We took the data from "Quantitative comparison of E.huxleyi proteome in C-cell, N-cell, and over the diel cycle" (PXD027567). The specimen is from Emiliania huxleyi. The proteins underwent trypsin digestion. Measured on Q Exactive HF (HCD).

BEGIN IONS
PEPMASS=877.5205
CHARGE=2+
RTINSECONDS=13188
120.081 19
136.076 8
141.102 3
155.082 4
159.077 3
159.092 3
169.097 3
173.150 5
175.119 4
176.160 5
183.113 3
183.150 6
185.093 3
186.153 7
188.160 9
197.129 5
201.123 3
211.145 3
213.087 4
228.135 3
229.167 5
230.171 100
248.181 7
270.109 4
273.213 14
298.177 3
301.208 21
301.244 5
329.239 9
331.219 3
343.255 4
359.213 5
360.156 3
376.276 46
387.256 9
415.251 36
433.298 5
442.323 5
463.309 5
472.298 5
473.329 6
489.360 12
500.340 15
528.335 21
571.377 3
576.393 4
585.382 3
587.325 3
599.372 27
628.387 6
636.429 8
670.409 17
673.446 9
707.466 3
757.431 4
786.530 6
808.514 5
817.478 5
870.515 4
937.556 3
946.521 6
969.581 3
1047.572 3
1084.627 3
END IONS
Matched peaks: y1 +K[+229.1629] (376.28) | y2 +L (489.36) | y3 +F (636.43) | y4 +A (707.47) | y5 +T (808.51) | y6 +E (937.56) | y7 +F (1084.63) | b1 +[+229.1629]-A (301.21) | b2 +N (415.25) | b3 +L (528.34) | b4 +A (599.37) | b5 +A (670.41) | b6 +F (817.48) | b7 +E (946.52) | b8 +T (1047.57) | a1 (273.21) | a2 (387.26) | a3 (500.34) | a4 (571.38) | int NL (228.14) | F immonium (120.08) | tag ion (230.17)
Candidate: [+229.1629]-ANLAAFETAFLK[+229.1629] (almost certain)
Modifications: a TMT 6/10/11-plex tag on the N-terminus and a TMT 6/10/11-plex tag on K12; Chemical formula: C77[13C]8H134N16[15N]2O21; Calculated monoisotopic mass: 1753.0180 Da; Error: +4.8 ppm; Cleavages seen: 11 of 11; Organism: Emiliania huxleyi; Measured neutral mass: 1753.026 Da; Order not fixed by the main ion series: none